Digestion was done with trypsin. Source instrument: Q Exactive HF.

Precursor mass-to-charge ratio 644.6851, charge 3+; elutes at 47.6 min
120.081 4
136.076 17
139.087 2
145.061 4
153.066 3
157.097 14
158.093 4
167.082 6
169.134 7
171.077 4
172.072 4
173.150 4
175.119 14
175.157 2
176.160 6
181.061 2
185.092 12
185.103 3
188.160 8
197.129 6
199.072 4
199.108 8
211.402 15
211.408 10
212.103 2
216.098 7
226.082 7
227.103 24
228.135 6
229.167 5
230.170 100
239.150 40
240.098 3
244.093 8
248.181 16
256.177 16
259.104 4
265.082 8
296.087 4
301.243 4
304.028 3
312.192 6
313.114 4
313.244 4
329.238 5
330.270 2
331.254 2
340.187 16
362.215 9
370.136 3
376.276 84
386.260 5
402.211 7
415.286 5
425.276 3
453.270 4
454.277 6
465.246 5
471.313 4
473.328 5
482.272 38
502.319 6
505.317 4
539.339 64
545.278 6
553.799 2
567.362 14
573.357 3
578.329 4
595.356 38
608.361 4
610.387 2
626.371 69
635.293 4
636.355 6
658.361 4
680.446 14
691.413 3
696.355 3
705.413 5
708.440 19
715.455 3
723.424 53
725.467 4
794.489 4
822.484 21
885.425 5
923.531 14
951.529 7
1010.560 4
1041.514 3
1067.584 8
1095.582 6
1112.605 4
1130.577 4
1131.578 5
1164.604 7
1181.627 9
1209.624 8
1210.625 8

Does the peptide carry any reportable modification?
Yes, namely a TMT 6/10/11-plex tag on K15.

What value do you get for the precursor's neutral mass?
M = (m/z − 1.00728) × 3 = 1931.033 Da.

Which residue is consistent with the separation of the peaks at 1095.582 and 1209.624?
Difference 114.042, in line with asparagine (N) (residue mass 114.043).

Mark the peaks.
376.28 [y(1)] | 539.34 [y(2)] | 626.37 [y(3)] | 723.42 [y(4)] | 362.22 [y(4)^2+] | 256.18 [b(2)] | 482.27 [b(4)] | 595.36 [b(5)] | 708.44 [b(6)] | 822.48 [b(7)] | 951.53 [b(8)] | 1095.58 [b(10)] | 1209.62 [b(11)] | 608.36 [y(3)-H2O] | 705.41 [y(4)-H2O] | 239.15 [b(2)-NH3] | 120.08 [b(2)-NH3^2+] | 465.25 [b(4)-NH3] | 578.33 [b(5)-NH3] | 691.41 [b(6)-NH3] | 454.28 [a(4)] | 567.36 [a(5)] | 680.45 [a(6)] | 794.49 [a(7)] | 923.53 [a(8)] | 1067.58 [a(10)] | 1181.63 [a(11)] | 145.06 [internal SG] | 157.10 [internal PS-CO] | 167.08 [internal PS-H2O] | 172.07 [internal GN] | 185.09 [internal PS] | 199.11 [internal PE-CO] | 212.10 [internal NP] | 216.10 [internal NE-CO] | 226.08 [internal NE-H2O] | 227.10 [internal PE] | 228.14 [internal IN] | 244.09 [internal NE] | 259.10 [internal SGN] | 340.19 [internal PEI] | 453.27 [internal PEII] | 696.36 [internal PEIINE] | 136.08 [imm. Y] | 230.17 [cleaved tag] | 1210.63 [b(11) isotope]

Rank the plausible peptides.
VRPEIINESGNPSYK(tmt)
Assignment confidence: very high

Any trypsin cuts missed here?
None present.

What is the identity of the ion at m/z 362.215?
Peak m/z 362.215 -> y(4)^2+: the last 4 residues (PSYK), charge 2+.

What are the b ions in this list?
b2, b4, b5, b6, b7, b8, b10 and b11.

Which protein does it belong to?
Thioredoxin domain-containing protein 12 (Txndc12, Q9CQU0), residues 122 to 136.